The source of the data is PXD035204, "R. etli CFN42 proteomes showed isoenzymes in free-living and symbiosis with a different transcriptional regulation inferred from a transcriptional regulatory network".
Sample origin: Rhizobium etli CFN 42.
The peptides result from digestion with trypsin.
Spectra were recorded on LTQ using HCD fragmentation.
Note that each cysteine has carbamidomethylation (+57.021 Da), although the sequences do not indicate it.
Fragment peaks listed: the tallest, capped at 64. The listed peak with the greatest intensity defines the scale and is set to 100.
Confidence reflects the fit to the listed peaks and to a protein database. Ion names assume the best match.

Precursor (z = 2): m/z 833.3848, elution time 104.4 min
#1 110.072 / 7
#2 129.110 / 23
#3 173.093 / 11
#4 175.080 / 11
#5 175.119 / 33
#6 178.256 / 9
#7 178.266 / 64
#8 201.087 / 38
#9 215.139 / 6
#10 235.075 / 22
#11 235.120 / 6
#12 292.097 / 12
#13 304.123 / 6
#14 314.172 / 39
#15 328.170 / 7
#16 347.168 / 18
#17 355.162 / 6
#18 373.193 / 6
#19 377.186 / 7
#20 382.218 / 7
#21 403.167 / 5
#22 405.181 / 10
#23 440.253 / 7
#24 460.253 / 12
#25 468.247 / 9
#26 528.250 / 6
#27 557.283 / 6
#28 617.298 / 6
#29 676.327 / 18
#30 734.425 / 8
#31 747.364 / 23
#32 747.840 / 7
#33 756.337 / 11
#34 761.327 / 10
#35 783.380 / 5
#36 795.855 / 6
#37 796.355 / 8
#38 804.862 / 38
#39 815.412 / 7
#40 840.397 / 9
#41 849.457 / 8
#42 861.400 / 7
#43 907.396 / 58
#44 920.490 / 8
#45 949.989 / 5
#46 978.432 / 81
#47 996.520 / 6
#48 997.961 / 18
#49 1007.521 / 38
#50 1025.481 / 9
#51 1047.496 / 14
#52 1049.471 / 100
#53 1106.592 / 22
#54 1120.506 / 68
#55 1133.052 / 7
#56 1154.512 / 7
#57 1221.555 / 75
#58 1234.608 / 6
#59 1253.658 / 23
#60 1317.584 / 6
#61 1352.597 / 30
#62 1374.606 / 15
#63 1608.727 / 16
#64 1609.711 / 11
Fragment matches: 175.119 = y1 +R, 347.168 = y3 +GD, 460.253 = y4 +I, 676.327 = y6 +SE, 747.364 = y7 +A, 907.396 = y8 +C, 978.432 = y9 +A, 1049.471 = y10 +A, 1120.506 = y11 +A, 1221.555 = y12 +T, 1352.597 = y13 +M, 201.087 = b2 +AE, 314.172 = b3 +I, 617.298 = b6 +MTA, 528.250 = b5-18, 173.093 = a2
Leading candidate: AEIMTAAACASEIGDR
Chance of being right: 0.99
PTMs: only the fixed ones
Molecular formula: C66H112N20O26S2
Monoisotopic mass: 1664.7498 Da
Precursor error: +3.1 ppm
Share of listed intensity explained: 52%
Species: Rhizobium etli
Neutral mass: 1664.755 Da
Order not fixed by the main ion series: A1-E2, S11-E12, G14-D15